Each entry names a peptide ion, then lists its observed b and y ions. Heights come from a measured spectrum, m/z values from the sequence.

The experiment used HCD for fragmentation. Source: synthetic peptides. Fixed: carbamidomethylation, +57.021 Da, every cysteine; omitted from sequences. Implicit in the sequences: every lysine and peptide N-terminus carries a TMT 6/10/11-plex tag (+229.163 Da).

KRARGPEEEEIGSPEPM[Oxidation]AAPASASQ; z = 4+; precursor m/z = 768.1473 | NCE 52
147.0764/100 [y(1)]
234.1084/73 [y(2)]
305.1456/2 [y(3)]
372.2682/5 [b(2)++]
392.1776/4 [y(4)]
407.7868/1 [b(3)++]
418.5996/10 [b(7)+++]
461.6138/12 [b(8)+++]
485.8374/9 [b(4)++]
504.6280/26 [b(9)+++]
514.3481/4 [b(5)++]
547.6422/62 [b(10)+++]
560.2675/10 [y(6)]
585.3369/10 [b(11)+++]
587.4281/7 [b(1)]
604.3441/31 [b(12)+++]
633.3547/14 [b(13)+++]
665.7056/5 [b(14)+++]
691.9171/17 [b(8)++]
708.7198/7 [b(15)+++]
743.5292/4 [b(2)]
756.4384/25 [b(9)++]
814.5663/2 [b(3)]
820.9597/35 [b(10)++]
877.5017/6 [b(11)++]
906.0125/16 [b(12)++]
949.5284/6 [b(13)++]
998.0548/4 [b(14)++]
1062.5762/10 [b(15)++]

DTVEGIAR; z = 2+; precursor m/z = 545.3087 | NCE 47
175.1190/100 [y(1)]
246.1561/12 [y(2)]
345.1971/38 [b(1)]
359.2401/3 [y(3)]
416.2616/39 [y(4)]
446.2448/41 [b(2)]
545.3042/43 [y(5)]
644.3726/3 [y(6)]
674.3558/20 [b(4)]
731.3773/41 [b(5)]
745.4203/17 [y(7)]
844.4614/4 [b(6)]

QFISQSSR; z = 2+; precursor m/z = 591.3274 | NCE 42
175.1190/92 [y(1)]
262.1510/14 [y(2)]
349.1830/16 [y(3)]
358.2288/93 [b(1)]
477.2416/7 [y(4)]
505.2972/100 [b(2)]
564.2736/29 [y(5)]
618.3813/56 [b(3)]
677.3577/21 [y(6)]
705.4133/33 [b(4)]
824.4261/42 [y(7)]
833.4719/18 [b(5)]
920.5039/7 [b(6)]

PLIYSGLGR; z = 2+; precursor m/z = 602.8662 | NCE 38
175.1190/77 [y(1)]
232.1404/14 [y(2)]
327.2230/7 [b(1)]
345.2245/7 [y(3)]
402.2459/21 [y(4)]
440.3070/88 [b(2)]
489.2780/25 [y(5)]
553.3911/100 [b(3)]
652.3413/61 [y(6)]
716.4544/36 [b(4)]
765.4254/39 [y(7)]
803.4865/22 [b(5)]
860.5079/68 [b(6)]
878.5094/27 [y(8)]
973.5920/19 [b(7)]

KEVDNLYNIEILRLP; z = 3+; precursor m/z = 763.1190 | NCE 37
116.0706/5 [y(1)]
294.2177/3 [b(1)++]
358.7390/21 [b(2)++]
385.2558/7 [y(3)]
408.2732/10 [b(3)++]
465.7867/100 [b(4)++]
498.3398/7 [y(4)]
522.8081/98 [b(5)++]
579.3502/66 [b(6)++]
587.4281/3 [b(1)]
611.4239/18 [y(5)]
660.8818/32 [b(7)++]
716.4707/3 [b(2)]
717.9033/50 [b(8)++]
740.4665/31 [y(6)]
774.4453/15 [b(9)++]
838.9666/28 [b(10)++]
853.5505/17 [y(7)]
895.5087/6 [b(11)++]
930.5660/7 [b(4)]
952.0507/4 [b(12)++]
967.5935/30 [y(8)]
1044.6090/10 [b(5)]
1130.6569/22 [y(9)]
1157.6930/4 [b(6)]
1243.7408/4 [y(10)]
1357.7838/12 [y(11)]